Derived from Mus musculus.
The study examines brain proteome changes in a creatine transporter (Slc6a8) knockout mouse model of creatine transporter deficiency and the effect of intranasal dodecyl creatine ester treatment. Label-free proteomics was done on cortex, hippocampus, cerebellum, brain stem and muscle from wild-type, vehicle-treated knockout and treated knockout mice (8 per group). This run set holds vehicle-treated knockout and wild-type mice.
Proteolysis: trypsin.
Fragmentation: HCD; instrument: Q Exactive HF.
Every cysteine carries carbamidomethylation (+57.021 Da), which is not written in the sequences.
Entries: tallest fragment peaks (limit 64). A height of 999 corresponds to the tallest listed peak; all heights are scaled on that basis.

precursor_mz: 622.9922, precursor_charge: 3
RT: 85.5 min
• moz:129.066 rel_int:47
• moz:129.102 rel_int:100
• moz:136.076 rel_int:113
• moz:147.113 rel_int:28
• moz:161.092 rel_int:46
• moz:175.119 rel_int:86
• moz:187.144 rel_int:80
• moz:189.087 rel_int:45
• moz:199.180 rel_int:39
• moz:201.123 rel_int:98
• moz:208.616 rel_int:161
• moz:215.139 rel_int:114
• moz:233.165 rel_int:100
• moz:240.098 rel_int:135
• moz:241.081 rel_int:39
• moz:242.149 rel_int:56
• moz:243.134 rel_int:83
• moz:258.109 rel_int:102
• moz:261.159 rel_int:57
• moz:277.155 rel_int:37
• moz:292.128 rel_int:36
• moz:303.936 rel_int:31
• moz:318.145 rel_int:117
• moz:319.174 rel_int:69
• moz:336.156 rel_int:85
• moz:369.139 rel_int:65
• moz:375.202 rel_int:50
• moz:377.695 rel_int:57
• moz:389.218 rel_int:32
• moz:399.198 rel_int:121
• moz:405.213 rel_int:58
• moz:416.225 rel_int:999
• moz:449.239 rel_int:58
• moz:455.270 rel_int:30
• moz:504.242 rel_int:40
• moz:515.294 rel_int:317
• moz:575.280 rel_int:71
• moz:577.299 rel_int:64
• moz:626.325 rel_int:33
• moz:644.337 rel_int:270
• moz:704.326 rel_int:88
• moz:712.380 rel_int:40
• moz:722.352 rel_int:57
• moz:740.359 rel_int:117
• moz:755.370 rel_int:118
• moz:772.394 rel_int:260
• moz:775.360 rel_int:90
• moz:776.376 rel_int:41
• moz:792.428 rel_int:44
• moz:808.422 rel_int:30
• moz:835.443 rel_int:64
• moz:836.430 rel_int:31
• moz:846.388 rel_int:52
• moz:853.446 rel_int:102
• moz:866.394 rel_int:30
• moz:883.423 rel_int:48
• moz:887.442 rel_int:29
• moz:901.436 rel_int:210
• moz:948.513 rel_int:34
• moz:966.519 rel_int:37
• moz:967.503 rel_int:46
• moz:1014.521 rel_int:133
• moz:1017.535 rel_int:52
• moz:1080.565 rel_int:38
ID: TSFIQYLLEQEVPGSR
Confidence in the match: confident, 99%
Close rivals: none found
Molecular formula: C84H131N21O27
Precursor error: +1.3 ppm
Protein: EH domain-containing protein 2 (Ehd2, Q8BH64)
Organism: Mus musculus
Observed mass: 1865.955 Da
Marked peaks:
• moz:129.066 rel_int:47 id:unknown
• moz:129.102 rel_int:100 id:unknown
• moz:136.076 rel_int:113 id:Y immonium
• moz:147.113 rel_int:28 id:unknown
• moz:161.092 rel_int:46 id:a2
• moz:175.119 rel_int:86 id:y1
• moz:187.144 rel_int:80 id:unknown
• moz:189.087 rel_int:45 id:b2
• moz:199.180 rel_int:39 id:unknown
• moz:201.123 rel_int:98 id:unknown
• moz:208.616 rel_int:161 id:y4^2
• moz:215.139 rel_int:114 id:internal LE-CO
• moz:233.165 rel_int:100 id:internal FI-CO
• moz:240.098 rel_int:135 id:internal EQ-H2O
• moz:241.081 rel_int:39 id:unknown
• moz:242.149 rel_int:56 id:internal IQ
• moz:243.134 rel_int:83 id:internal LE
• moz:258.109 rel_int:102 id:internal EQ
• moz:261.159 rel_int:57 id:internal FI
• moz:277.155 rel_int:37 id:internal YL
• moz:292.128 rel_int:36 id:internal QY
• moz:303.936 rel_int:31 id:unknown
• moz:318.145 rel_int:117 id:b3-H2O
• moz:319.174 rel_int:69 id:y3
• moz:336.156 rel_int:85 id:b3
• moz:369.139 rel_int:65 id:unknown
• moz:375.202 rel_int:50 id:unknown
• moz:377.695 rel_int:57 id:y7-H2O^2
• moz:389.218 rel_int:32 id:internal FIQ
• moz:399.198 rel_int:121 id:y4-NH3
• moz:405.213 rel_int:58 id:internal IQY
• moz:416.225 rel_int:999 id:y4
• moz:449.239 rel_int:58 id:b4
• moz:455.270 rel_int:30 id:unknown
• moz:504.242 rel_int:40 id:unknown
• moz:515.294 rel_int:317 id:y5
• moz:575.280 rel_int:71 id:unknown
• moz:577.299 rel_int:64 id:b5
• moz:626.325 rel_int:33 id:y6-H2O
• moz:644.337 rel_int:270 id:y6
• moz:704.326 rel_int:88 id:unknown
• moz:712.380 rel_int:40 id:unknown
• moz:722.352 rel_int:57 id:b6-H2O
• moz:740.359 rel_int:117 id:b6
• moz:755.370 rel_int:118 id:y7-NH3
• moz:772.394 rel_int:260 id:y7
• moz:775.360 rel_int:90 id:unknown
• moz:776.376 rel_int:41 id:unknown
• moz:792.428 rel_int:44 id:unknown
• moz:808.422 rel_int:30 id:unknown
• moz:835.443 rel_int:64 id:b7-H2O
• moz:836.430 rel_int:31 id:unknown
• moz:846.388 rel_int:52 id:unknown
• moz:853.446 rel_int:102 id:b7
• moz:866.394 rel_int:30 id:unknown
• moz:883.423 rel_int:48 id:y8-H2O
• moz:887.442 rel_int:29 id:unknown
• moz:901.436 rel_int:210 id:y8
• moz:948.513 rel_int:34 id:b8-H2O
• moz:966.519 rel_int:37 id:unknown
• moz:967.503 rel_int:46 id:unknown
• moz:1014.521 rel_int:133 id:y9
• moz:1017.535 rel_int:52 id:unknown
• moz:1080.565 rel_int:38 id:unknown